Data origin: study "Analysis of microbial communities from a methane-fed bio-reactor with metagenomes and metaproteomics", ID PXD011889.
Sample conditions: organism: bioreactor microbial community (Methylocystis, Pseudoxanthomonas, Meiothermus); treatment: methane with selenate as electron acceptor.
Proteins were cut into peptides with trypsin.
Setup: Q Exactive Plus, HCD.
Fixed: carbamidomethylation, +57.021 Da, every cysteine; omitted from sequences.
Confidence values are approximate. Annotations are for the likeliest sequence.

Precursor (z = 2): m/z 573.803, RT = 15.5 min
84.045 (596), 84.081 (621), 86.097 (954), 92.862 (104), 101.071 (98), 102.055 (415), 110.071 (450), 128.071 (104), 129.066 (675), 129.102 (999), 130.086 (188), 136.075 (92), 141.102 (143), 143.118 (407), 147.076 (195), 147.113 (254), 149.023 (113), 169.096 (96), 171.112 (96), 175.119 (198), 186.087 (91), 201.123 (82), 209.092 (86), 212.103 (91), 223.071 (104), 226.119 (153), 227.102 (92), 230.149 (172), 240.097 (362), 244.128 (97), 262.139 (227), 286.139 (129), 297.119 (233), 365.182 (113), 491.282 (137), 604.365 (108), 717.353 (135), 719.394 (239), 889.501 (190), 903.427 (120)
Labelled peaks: 84.045 (immonium E-H2O), 84.081 (immonium K-NH3), 86.097 (immonium L/I), 101.071 (immonium Q), 102.055 (a1), 129.102 (y1-H2O), 130.086 (y1-NH3), 147.113 (y1), 240.097 (b2-H2O), 244.128 (y2-H2O), 262.139 (y2), 286.139 (int GID), 297.119 (b3-H2O), 491.282 (y4), 604.365 (y5), 719.394 (y6), 889.501 (y8)
Sequences that fit:
1) EQGIDLTKDK: 0.99
Modifications: none; Molecular formula: C48H83N13O19; Monoisotopic mass: 1145.5928 Da; Cleavages seen: 6 of 9; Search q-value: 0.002; Order taken from the database: E1-Q2, G3-I4, T7-K8